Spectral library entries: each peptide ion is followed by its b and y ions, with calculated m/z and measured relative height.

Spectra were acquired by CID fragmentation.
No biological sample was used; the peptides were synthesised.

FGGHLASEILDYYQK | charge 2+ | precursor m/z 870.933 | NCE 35
275.171,3 [y2]
399.178,16 [b4]
400.190,4 [b8(2+)]
438.235,16 [y3]
512.262,43 [b5]
513.274,8 [b10(2+)]
570.788,2 [b11(2+)]
583.299,48 [b6]
601.298,76 [y4]
652.320,10 [b12(2+)]
670.331,13 [b7]
671.848,4 [y11(2+)]
716.325,46 [y5]
740.378,23 [y12(2+)]
768.888,15 [y13(2+)]
797.399,8 [y14(2+)]
799.373,22 [b8]
829.409,39 [y6]
912.457,39 [b9]
942.493,29 [y7]
1025.542,37 [b10]
1071.536,23 [y8]
1140.568,73 [b11]
1158.568,81 [y9]
1229.605,100 [y10]
1303.632,30 [b12]
1342.689,41 [y11]
1466.695,19 [b13]
1594.754,9 [b14]

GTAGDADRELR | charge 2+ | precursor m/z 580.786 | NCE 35
175.119,7 [y1]
230.114,1 [b3]
287.135,24 [b4]
288.203,86 [y2]
344.690,2 [y5(2+)]
380.209,66 [y6(2+)]
402.162,2 [b5]
417.246,11 [y3]
437.723,5 [y7(2+)]
466.233,5 [y8(2+)]
473.199,2 [b6]
493.731,5 [b10(2+)]
501.752,5 [y9(2+)]
552.276,4 [y10(2+)]
573.347,35 [y4]
588.226,3 [b7]
744.327,6 [b8]
759.411,3 [y6]
873.370,100 [b9]
874.438,26 [y7]
986.454,21 [b10]

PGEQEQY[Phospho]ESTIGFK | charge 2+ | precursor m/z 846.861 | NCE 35
284.124,16 [b3]
294.181,8 [y2]
351.203,65 [y3]
391.208,8 [y7(2+)]
412.183,26 [b4]
464.287,34 [y4]
512.723,5 [y8(2+)]
541.225,28 [b5]
565.334,15 [y5]
576.752,9 [y9(2+)]
641.274,4 [y10(2+)]
652.366,50 [y6]
669.284,20 [b6]
705.303,6 [y11(2+)]
769.824,5 [y12(2+)]
781.409,49 [y7]
798.335,100 [y13(2+)]
912.313,21 [b7]
1024.439,70 [y8]
1041.356,36 [b8]
1128.388,15 [b9]
1152.497,24 [y9]
1229.436,11 [b10]
1281.540,9 [y10]
1342.520,16 [b11]
1399.541,15 [b12]
1409.599,2 [y11]
1538.641,1 [y12]
1546.610,9 [b13]
1595.662,3 [y13]

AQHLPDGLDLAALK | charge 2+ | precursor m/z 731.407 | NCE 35
337.162,15 [b3]
450.246,21 [b4]
515.355,4 [y5]
566.293,1 [b11(2+)]
601.812,1 [b12(2+)]
631.859,37 [y12(2+)]
658.354,1 [b13(2+)]
662.326,2 [b6]
719.347,2 [b7]
800.488,6 [y8]
832.431,1 [b8]
915.515,2 [y9]
947.458,3 [b9]
1012.567,100 [y10]
1125.651,13 [y11]
1131.579,1 [b11]
1202.616,2 [b12]
1262.710,4 [y12]
1315.700,2 [b13]

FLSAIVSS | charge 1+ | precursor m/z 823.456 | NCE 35
261.160,2 [b2]
348.192,3 [b3]
405.234,3 [y4]
419.229,15 [b4]
476.271,2 [y5]
532.313,46 [b5]
563.304,5 [y6]
631.381,100 [b6]
676.388,1 [y7]
718.413,48 [b7]

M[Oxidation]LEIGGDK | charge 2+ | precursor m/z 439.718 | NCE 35
261.127,42 [b2]
262.140,6 [y2]
319.161,6 [y3]
366.200,6 [y7(2+)]
376.183,47 [y4]
390.169,30 [b3]
489.267,55 [y5]
503.253,9 [b4]
618.309,100 [y6]
731.393,11 [y7]
732.323,8 [b7]

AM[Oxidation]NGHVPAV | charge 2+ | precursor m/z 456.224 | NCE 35
189.123,3 [y2]
219.080,6 [b2]
286.176,42 [y3]
313.639,2 [b6(2+)]
333.123,2 [b3]
362.166,14 [b7(2+)]
385.245,8 [y4]
390.144,6 [b4]
397.684,100 [b8(2+)]
420.705,6 [y8(2+)]
522.303,1 [y5]
527.203,8 [b5]
579.325,3 [y6]
626.271,54 [b6]
693.368,23 [y7]
723.324,5 [b7]
794.361,34 [b8]

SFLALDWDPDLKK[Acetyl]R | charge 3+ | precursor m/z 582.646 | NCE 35
235.108,15 [b2]
348.192,11 [b3]
399.745,10 [y6(2+)]
419.229,11 [b4]
457.259,3 [y7(2+)]
532.313,7 [b5]
550.298,10 [y8(2+)]
607.812,30 [y9(2+)]
647.340,3 [b6]
664.354,26 [y10(2+)]
699.872,65 [y11(2+)]
701.356,8 [b12(2+)]
756.414,100 [y12(2+)]
798.483,2 [y6]
833.419,1 [b7]
948.446,2 [b8]

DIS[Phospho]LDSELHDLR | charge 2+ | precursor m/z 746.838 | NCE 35
229.118,2 [b2]
288.203,53 [y2]
391.711,2 [y6(2+)]
396.117,4 [b3]
403.230,9 [y3]
435.227,3 [y7(2+)]
492.741,3 [y8(2+)]
509.201,3 [b4]
540.289,26 [y4]
545.726,1 [b9(2+)]
549.283,19 [y9(2+)]
603.240,6 [b10(2+)]
624.228,28 [b5]
632.782,27 [y10(2+)]
653.373,100 [y5]
659.782,4 [b11(2+)]
689.324,87 [y11(2+)]
711.260,11 [b6]
782.416,5 [y6]
840.302,2 [b7]
869.448,24 [y7]
953.386,2 [b8]
984.474,20 [y8]
1090.445,7 [b9]
1097.559,10 [y9]
1205.472,21 [b10]
1264.557,3 [y10]
1318.556,1 [b11]

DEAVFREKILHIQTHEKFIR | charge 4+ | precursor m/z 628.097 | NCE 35
245.077,11 [b2]
282.187,1 [y4(2+)]
288.203,1 [y2]
310.843,1 [y7(3+)]
316.114,7 [b3]
401.224,1 [b10(3+)]
415.182,4 [b4]
424.201,1 [b7(2+)]
435.271,6 [y3]
436.911,13 [y10(3+)]
446.910,1 [b11(3+)]
465.761,3 [y7(2+)]
474.605,5 [y11(3+)]
488.248,1 [b8(2+)]
512.300,9 [y12(3+)]
527.291,2 [b13(3+)]
529.791,4 [y8(2+)]
544.790,7 [b9(2+)]
554.998,11 [y13(3+)]
560.974,5 [b14(3+)]
562.251,5 [b5]
563.366,13 [y4]
586.333,27 [y9(2+)]
598.012,5 [y14(3+)]
601.332,10 [b10(2+)]
606.660,10 [b15(3+)]
650.046,6 [y15(3+)]
654.862,21 [y10(2+)]
669.862,16 [b11(2+)]
692.409,16 [y5]
699.069,40 [y16(3+)]
711.404,26 [y11(2+)]
718.352,3 [b6]
726.404,5 [b12(2+)]
732.092,45 [y17(3+)]
741.395,5 [b18(3+)]
755.771,100 [y18(3+)]
767.946,12 [y12(2+)]
779.090,5 [b19(3+)]
790.433,7 [b13(2+)]
798.785,6 [y19(3+)]
829.468,5 [y6]
831.994,2 [y13(2+)]
840.957,4 [b14(2+)]
847.394,4 [b7]
896.515,2 [y14(2+)]
909.487,4 [b15(2+)]
930.516,4 [y7]
974.008,1 [b16(2+)]
975.489,5 [b8]
1038.055,1 [b17(2+)]
1058.574,4 [y8]
1088.573,3 [b9]
1171.658,2 [y9]
1201.658,2 [b10]

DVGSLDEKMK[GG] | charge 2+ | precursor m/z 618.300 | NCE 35
215.103,13 [b2]
261.156,26 [y1]
272.124,8 [b3]
359.156,16 [b4]
392.196,20 [y2]
439.226,10 [y6(2+)]
472.240,18 [b5]
482.742,7 [y7(2+)]
488.226,1 [b9(2+)]
511.253,100 [y8(2+)]
520.291,26 [y3]
560.787,11 [y9(2+)]
587.267,18 [b6]
649.334,42 [y4]
716.310,11 [b7]
764.361,95 [y5]
844.405,8 [b8]
877.445,43 [y6]
964.477,13 [y7]
975.445,31 [b9]
1021.498,39 [y8]

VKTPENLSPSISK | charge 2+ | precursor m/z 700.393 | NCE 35
228.171,16 [b2]
234.145,4 [y2]
309.676,2 [y6(2+)]
329.218,20 [b3]
423.240,4 [y8(2+)]
426.271,5 [b4]
434.261,2 [y4]
483.766,4 [b9(2+)]
487.761,2 [y9(2+)]
527.282,4 [b10(2+)]
531.314,20 [y5]
536.288,12 [y10(2+)]
555.314,5 [b5]
583.824,5 [b11(2+)]
586.812,34 [y11(2+)]
618.346,20 [y6]
627.340,7 [b12(2+)]
650.859,9 [y12(2+)]
669.357,36 [b6]
731.430,5 [y7]
782.441,4 [b7]
845.473,16 [y8]
869.473,11 [b8]
974.515,4 [y9]
1053.557,2 [b10]
1071.568,100 [y10]
1166.642,7 [b11]
1172.616,50 [y11]
1253.674,4 [b12]

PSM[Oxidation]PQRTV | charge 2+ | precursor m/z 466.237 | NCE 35
185.092,7 [b2]
219.134,2 [y2]
300.677,1 [y5(2+)]
332.127,21 [b3]
357.174,8 [b6(2+)]
374.195,16 [y6(2+)]
375.235,7 [y3]
407.697,13 [b7(2+)]
417.711,4 [y7(2+)]
503.294,2 [y4]
557.239,2 [b5]
600.346,100 [y5]
713.340,2 [b6]
747.382,18 [y6]
834.414,10 [y7]

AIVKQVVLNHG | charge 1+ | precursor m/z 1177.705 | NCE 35
412.292,1 [b4]
440.225,2 [y4]
539.294,5 [y5]
540.350,4 [b5]
638.362,5 [y6]
639.419,11 [b6]
738.487,18 [b7]
766.421,4 [y7]
851.571,28 [b8]
894.516,8 [y8]
965.614,24 [b9]
993.584,4 [y9]
1102.673,100 [b10]